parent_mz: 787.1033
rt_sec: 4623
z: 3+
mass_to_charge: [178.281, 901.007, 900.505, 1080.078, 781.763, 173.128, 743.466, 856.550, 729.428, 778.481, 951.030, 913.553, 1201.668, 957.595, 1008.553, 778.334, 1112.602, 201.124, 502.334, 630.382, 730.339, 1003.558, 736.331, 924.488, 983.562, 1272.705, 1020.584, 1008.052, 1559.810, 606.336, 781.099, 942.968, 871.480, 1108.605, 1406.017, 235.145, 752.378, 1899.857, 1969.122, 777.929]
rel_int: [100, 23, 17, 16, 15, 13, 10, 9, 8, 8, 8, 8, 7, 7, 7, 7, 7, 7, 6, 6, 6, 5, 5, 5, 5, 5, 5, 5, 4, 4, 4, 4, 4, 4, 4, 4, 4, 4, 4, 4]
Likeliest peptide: KLPMATVEIEVQNQYLTIIR
Est. probability: 90%
Mods: none
Chemical formula: C106H179N27O31S
Calculated monoisotopic mass: 2358.2981 Da
Explained intensity: 12%
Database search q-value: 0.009
Source protein: Beta sliding clamp (dnaN, P05649)
Protein's organism: Bacillus subtilis
Peak identities:
- 502.334: y4
- 778.481: y6
- 1020.584: y8
- 983.562: b9
- 1112.602: b10
- 606.336: b11^2
- 1003.558: y8-17
- 781.099: precursor-18^3

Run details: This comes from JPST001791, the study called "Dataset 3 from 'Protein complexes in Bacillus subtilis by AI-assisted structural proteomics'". This sample is of Bacillus subtilis subsp. subtilis str. 168 origin. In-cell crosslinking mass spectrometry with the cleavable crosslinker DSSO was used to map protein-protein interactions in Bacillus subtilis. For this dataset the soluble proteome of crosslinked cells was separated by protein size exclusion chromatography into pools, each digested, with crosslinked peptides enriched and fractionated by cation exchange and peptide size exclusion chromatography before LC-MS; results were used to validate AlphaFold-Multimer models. Conditions of this sample: strain: 168; material: cells, soluble proteome; treatment: in-cell crosslinking with DSSO; extract: crosslinked peptides enriched by cation exchange and size exclusion chromatography. Protease for the digest: trypsin. Which instrument? Orbitrap Fusion Lumos.